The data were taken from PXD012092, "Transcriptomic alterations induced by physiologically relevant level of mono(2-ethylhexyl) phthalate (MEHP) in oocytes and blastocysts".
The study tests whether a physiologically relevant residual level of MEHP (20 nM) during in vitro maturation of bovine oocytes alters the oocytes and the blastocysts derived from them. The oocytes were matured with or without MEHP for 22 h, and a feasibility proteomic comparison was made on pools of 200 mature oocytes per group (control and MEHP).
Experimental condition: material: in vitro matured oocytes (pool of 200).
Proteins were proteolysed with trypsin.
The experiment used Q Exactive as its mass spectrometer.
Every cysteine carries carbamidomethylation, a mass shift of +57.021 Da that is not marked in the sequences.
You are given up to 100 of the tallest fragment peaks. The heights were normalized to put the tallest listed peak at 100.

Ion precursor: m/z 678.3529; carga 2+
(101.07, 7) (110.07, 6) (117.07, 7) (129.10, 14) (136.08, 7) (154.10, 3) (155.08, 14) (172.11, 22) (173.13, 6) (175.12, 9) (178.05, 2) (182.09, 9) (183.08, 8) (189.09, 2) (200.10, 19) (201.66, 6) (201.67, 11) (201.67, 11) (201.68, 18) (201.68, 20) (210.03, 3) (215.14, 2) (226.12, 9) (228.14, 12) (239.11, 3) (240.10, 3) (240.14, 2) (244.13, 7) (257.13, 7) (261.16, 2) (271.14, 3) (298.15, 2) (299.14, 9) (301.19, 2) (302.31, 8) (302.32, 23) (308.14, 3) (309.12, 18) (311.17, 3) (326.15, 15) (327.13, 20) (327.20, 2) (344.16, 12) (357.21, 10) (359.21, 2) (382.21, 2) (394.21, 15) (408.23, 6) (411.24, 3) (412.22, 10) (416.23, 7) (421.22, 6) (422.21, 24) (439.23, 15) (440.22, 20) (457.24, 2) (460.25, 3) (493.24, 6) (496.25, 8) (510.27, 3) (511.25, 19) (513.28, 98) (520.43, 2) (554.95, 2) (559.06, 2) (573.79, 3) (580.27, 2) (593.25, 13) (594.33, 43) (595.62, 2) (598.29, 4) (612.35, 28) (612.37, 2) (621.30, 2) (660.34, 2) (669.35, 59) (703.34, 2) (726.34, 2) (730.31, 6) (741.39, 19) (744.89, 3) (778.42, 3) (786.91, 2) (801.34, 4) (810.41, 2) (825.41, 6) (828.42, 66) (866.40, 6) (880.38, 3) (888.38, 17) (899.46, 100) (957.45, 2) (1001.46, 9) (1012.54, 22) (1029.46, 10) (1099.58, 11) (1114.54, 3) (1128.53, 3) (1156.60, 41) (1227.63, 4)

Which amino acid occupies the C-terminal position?
It is arginine (R).

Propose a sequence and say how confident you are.
QAGSIASEVPGPSR (confidence 0.99)

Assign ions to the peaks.
101.07 -> a1 | 155.08 -> internal PG | 172.11 -> a2 | 175.12 -> y1 | 182.09 -> b2-H2O | 183.08 -> b2-NH3 | 200.10 -> b2 | 239.11 -> b3-H2O | 240.10 -> b3-NH3 | 257.13 -> b3 | 326.15 -> b4-H2O | 327.13 -> b4-NH3 | 344.16 -> b4 | 359.21 -> y3 | 416.23 -> y4 | 439.23 -> b5-H2O | 440.22 -> b5-NH3 | 457.24 -> b5 | 496.25 -> y5-NH3 | 510.27 -> b6-H2O | 511.25 -> b6-NH3 | 513.28 -> y5 | 598.29 -> b7-NH3 | 612.35 -> y6 | 669.35 -> parent-H2O^2 | 726.34 -> b8-H2O | 741.39 -> y7 | 810.41 -> y8-H2O | 825.41 -> b9-H2O | 828.42 -> y8 | 899.46 -> y9 | 1012.54 -> y10 | 1099.58 -> y11 | 1156.60 -> y12 | 1227.63 -> y13

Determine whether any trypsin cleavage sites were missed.
None.

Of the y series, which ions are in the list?
y1, y3, y4, y5, y6, y7, y8, y9, y10, y11, y12 and y13.

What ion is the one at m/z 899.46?
The peak at m/z 899.46 is y9: the last 9 residues (ASEVPGPSR), charge 1+.